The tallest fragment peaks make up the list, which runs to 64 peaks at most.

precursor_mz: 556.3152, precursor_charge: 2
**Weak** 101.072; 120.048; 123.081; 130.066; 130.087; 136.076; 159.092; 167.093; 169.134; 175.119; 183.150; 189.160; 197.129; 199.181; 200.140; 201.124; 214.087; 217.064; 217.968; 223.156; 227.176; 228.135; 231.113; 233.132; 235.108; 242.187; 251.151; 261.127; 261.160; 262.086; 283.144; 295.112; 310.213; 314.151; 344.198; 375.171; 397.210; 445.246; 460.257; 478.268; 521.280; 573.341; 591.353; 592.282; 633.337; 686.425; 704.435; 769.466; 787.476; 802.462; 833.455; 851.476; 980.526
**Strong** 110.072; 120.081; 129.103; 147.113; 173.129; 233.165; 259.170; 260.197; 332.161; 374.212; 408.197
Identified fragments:
175.12	y1 +R
261.13	b2 +M(ox)L
408.20	b3 +F
521.28	b4 +I
197.13	b2-CH4SO
344.20	b3-CH4SO
120.05	a1
233.13	a2
120.08	F immonium
Top candidate: M(ox)LFIRM(ox)LR 0.85; else something unlisted 0.15
Modifications: oxidation on M1 and oxidation on M6
Calculated monoisotopic mass: 1110.6042 Da
Error: +10.5 ppm
Protein: Inactive L-threonine 3-dehydrogenase, mitochondrial (TDH, Q8IZJ6)
Position in protein: 1-8
Taxon: Homo sapiens
Stretches of unproven order: M1-L2, R5-L7
Probably mixed in: SLM(ox)NLLFSLHVSYK/3 at m/z 556.64, with y1 147.11, b2 201.12, y3 397.21, y5 633.34, y7 833.46, y8 980.53

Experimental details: Derived from Homo sapiens. Protein cleavage by trypsin. Which instrument and fragmentation? Q Exactive and HCD.